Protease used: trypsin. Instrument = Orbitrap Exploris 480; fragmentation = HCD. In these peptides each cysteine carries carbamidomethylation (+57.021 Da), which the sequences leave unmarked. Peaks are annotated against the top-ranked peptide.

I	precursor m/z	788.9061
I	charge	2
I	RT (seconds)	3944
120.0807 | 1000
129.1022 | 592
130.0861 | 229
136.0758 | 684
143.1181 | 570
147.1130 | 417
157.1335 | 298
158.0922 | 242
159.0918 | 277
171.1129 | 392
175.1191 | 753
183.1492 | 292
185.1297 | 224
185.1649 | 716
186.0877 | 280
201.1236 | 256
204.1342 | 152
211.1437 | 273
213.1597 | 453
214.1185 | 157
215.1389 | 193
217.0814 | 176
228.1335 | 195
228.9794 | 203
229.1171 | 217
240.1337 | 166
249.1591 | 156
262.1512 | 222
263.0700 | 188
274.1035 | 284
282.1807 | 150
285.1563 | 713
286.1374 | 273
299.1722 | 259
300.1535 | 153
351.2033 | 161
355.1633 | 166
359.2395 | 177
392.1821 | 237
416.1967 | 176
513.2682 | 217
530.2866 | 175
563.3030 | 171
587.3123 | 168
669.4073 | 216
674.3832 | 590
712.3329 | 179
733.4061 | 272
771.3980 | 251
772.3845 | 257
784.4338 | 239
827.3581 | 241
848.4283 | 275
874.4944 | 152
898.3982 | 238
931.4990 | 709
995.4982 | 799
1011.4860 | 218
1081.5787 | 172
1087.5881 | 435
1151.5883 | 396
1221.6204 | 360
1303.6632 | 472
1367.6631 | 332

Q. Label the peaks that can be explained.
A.
- 147.1130: y1+
- 204.1342: y2+
- 351.2033: y3+
- 712.3329: y6+
- 827.3581: y7+
- 898.3982: y8+
- 1011.4860: y9+
- 1221.6204: y11+
- 171.1129: b2+
- 285.1563: b3+
- 129.1022: y1-H2O+
- 130.0861: y1-NH3+
- 143.1181: a2+
- 282.1807: int. APL
- 300.1535: int. LAN[Deamidated]
- 120.0807: Imm-F

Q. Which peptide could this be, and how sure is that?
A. AVNAPLLAN[Deamidated]MTEFGK (99%)

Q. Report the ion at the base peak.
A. For m/z 120.0807, the assignment is Imm-F: the immonium ion of phenylalanine.

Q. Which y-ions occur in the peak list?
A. y1, y2, y3, y6, y7, y8, y9 and y11.

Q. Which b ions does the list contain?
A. b2 and b3.

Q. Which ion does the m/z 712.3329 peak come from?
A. The ion y6+ gives the peak at m/z 712.3329; it corresponds to the last 6 residues (MTEFGK), charge 1+.